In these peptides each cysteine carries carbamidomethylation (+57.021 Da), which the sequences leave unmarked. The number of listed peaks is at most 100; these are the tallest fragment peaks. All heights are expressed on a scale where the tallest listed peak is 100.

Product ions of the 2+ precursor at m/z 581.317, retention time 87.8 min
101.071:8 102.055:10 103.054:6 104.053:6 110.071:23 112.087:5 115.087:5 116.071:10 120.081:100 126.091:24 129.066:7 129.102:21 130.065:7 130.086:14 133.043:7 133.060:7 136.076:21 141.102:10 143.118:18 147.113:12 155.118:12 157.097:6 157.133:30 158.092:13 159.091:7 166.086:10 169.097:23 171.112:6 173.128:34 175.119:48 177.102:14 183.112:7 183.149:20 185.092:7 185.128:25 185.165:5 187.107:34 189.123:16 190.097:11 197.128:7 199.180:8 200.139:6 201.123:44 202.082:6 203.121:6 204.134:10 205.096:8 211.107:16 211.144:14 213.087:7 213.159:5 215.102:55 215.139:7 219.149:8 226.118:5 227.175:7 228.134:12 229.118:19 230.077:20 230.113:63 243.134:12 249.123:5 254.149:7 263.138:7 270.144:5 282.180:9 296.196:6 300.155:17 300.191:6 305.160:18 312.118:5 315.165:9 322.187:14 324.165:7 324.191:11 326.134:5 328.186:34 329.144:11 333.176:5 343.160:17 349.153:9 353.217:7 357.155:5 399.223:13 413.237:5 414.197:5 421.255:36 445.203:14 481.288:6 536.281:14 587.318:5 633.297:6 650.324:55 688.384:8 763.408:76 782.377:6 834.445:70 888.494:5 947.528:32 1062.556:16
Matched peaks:
| m/z | ion |
|---|---|
| 175.119 | y1 +R |
| 322.187 | y2 +F |
| 421.255 | y3 +V |
| 536.281 | y4 +D |
| 650.324 | y5 +N |
| 763.408 | y6 +L |
| 834.445 | y7 +A |
| 947.528 | y8 +L |
| 1062.556 | y9 +D |
| 215.102 | b2 +VD |
| 328.186 | b3 +L |
| 399.223 | b4 +A |
| 158.092 | y1-17 |
| 305.160 | y2-17 |
| 633.297 | y5-17 |
| 187.107 | a2 |
| 300.191 | a3 |
| 157.133 | internal LA-28 |
| 185.128 | internal LA |
| 200.139 | internal LN-28 |
| 201.123 | internal DL-28 |
| 202.082 | internal ND-28 |
| 228.134 | internal LN |
| 229.118 | internal DL |
| 230.077 | internal ND |
| 300.155 | internal DLA |
| 329.144 | internal NDV |
| 343.160 | internal LND |
| 413.237 | internal DLAL |
| 414.197 | internal ALND |
| 112.087 | imm R-17 |
| 120.081 | imm F |
Proposed peptide: VDLALNDVFR
Match probability: 99%
Modifications: none
Molecular formula: C52H84N14O16
Share of listed intensity explained: 55%
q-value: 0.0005
Source protein: Nuclear pore protein (bma-npp-13, A0A0K0JN01)
Precursor neutral mass: 1160.619 Da
Order taken from the database: none

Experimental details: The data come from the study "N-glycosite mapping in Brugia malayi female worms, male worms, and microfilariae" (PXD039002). Source organism: Brugia malayi. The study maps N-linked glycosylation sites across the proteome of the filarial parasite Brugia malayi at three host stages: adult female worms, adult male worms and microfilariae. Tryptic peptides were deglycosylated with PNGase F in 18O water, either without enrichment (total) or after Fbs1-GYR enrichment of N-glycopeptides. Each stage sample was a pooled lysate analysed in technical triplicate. Conditions of this sample: material: microfilariae; time: microfilariae; treatment: PNGase F deglycosylation in 18O water; extract: total tryptic peptides (no enrichment). Cleaved with trypsin. Fragment spectra were generated by HCD and measured on Q Exactive.